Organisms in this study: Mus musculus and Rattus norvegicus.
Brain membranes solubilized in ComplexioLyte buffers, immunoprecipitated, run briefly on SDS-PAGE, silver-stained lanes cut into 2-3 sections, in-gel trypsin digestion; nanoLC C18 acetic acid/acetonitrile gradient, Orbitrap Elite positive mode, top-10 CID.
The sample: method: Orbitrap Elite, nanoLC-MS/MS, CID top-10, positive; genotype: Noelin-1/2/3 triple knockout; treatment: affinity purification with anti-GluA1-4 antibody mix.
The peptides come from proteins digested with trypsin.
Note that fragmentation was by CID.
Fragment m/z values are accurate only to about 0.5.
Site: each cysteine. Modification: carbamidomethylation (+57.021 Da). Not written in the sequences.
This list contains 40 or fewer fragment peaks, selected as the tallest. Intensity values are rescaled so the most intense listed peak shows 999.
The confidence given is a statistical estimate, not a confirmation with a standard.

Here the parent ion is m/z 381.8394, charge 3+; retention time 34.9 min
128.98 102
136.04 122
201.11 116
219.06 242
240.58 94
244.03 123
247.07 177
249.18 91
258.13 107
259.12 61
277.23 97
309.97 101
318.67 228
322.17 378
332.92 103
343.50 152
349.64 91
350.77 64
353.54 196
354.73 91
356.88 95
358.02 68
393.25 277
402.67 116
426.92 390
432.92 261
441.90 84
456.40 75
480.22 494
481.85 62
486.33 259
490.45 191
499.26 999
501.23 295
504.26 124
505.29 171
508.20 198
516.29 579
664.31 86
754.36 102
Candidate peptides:
- GADQEYSAFR: 99%
Modifications: none; Elemental formula: C49H70N14O18; Monoisotopic mass: 1142.4993 Da; Mass error: -2.5 ppm; Matched intensity: 46%; Bond coverage: 6 of 9; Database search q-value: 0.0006; Measured neutral mass: 1142.496 Da; Order not shown by the fragments: G1-A2, Q4-E5, F9-R10
Peak annotations: b2 = 128.98, imm. Y = 136.04, y4²⁺ = 240.58, b3 = 244.03, y2 = 322.17, b6²⁺ = 332.92, y3 = 393.25, b8-H2O²⁺ = 402.67, y4 = 480.22, y8-H2O²⁺ = 499.26, b5 = 501.23, y8²⁺ = 508.20, b6 = 664.31, y6-H2O = 754.36